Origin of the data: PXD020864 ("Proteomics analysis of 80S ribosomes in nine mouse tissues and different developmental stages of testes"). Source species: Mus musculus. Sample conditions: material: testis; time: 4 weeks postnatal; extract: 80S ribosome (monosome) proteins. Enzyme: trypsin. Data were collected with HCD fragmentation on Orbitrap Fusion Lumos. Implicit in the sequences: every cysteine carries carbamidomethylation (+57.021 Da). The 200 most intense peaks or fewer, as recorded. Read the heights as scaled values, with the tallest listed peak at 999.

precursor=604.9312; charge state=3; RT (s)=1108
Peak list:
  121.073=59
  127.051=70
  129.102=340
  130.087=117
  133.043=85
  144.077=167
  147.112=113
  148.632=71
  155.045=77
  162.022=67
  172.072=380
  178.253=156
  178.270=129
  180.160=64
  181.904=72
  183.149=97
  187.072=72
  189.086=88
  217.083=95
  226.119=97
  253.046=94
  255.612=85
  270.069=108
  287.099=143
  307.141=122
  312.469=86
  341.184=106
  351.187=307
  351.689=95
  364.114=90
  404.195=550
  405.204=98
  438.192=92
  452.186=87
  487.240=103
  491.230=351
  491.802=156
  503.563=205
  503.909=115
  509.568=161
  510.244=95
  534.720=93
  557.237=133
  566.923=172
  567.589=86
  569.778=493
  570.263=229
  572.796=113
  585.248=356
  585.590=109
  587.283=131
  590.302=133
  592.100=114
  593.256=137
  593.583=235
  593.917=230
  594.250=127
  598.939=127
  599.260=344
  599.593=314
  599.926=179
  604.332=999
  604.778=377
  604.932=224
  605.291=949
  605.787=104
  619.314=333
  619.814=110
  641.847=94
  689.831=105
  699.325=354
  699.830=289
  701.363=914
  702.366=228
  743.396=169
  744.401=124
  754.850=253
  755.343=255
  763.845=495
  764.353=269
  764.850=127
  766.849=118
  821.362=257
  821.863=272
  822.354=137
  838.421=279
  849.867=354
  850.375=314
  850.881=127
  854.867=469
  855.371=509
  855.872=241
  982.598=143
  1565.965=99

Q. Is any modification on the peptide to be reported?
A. No, nothing to report.

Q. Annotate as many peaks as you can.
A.
147.112,y1 +K
307.141,y2 +C
404.195,y3 +P
491.230,y4 +S
701.363,y6 +PI
351.187,y6^2+
838.421,y7 +H
569.778,y9^2+ +YH
619.314,y10^2+ +V
699.325,y11^2+ +C
763.845,y12^2+ +E
509.568,y12^3+
821.362,y13^2+ +D
849.867,y14^2+ +G
172.072,b2 +NG
287.099,b3 +D
129.102,y1-18
130.087,y1-17
587.283,y5-17
754.850,y12-18^2+
755.343,y12-17^2+
155.045,b2-17
270.069,b3-17
144.077,a2
598.939,prec-18^3+
599.260,prec-17^3+
604.932,prec^3+
133.043,imm. C(cam)
351.689,y6^2+ 13C
599.593,prec-17^3+ 13C
599.926,prec-17^3+ 13C2
619.814,y10^2+ 13C
699.830,y11^2+ 13C
702.366,y6 13C
764.353,y12^2+ 13C
764.850,y12^2+ 13C2
821.863,y13^2+ 13C
850.375,y14^2+ 13C
850.881,y14^2+ 13C2

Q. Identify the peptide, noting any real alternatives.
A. NGDECVYHHPISPCK, secure